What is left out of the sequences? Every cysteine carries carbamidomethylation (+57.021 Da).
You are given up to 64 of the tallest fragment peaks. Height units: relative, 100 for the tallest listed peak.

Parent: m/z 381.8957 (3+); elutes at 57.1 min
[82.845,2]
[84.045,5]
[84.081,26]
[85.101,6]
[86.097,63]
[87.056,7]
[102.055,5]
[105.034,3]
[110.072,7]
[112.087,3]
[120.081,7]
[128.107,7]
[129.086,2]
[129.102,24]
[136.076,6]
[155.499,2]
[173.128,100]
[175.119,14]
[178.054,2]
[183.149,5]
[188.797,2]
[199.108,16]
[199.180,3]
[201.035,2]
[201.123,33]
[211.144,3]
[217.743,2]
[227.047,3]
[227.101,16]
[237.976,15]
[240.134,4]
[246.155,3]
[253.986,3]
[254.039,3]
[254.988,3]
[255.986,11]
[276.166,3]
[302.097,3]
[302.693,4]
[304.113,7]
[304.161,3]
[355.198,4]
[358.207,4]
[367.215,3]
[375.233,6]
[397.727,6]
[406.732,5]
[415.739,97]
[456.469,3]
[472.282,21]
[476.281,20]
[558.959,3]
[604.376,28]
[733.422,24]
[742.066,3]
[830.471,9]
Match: SLLPEKTVTR (0.99)
Modifications: none | Elemental formula: C50H90N14O16 | Theoretical neutral mass: 1142.6659 Da | Mass error: -0.6 ppm | Explained intensity: 77% | Cleavages seen: 8 of 9 | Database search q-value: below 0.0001 | Neutral mass: 1142.665 Da | Residues whose order the peaks leave open: S1-L2
Peak annotations: 84.045 immonium E-H2O, 84.081 immonium K-NH3, 86.097 immonium L/I, 102.055 immonium E, 112.087 immonium R-NH3, 173.128 a(2), 175.119 y(1), 183.149 LP-CO internal, 199.108 PE-CO internal, 201.123 b(2), 211.144 LP internal, 227.101 PE internal, 276.166 y(2), 302.693 y(5)++, 355.198 PEK internal, 358.207 y(3)-NH3, 367.215 y(6)++, 375.233 y(3), 406.732 y(7)-H2O++, 415.739 y(7)++, 472.282 y(8)++, 476.281 y(4), 604.376 y(5), 733.422 y(6), 830.471 y(7)

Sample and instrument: Species in the dataset: Homo sapiens and Mus musculus. The digestion used trypsin. Data acquired on Q Exactive.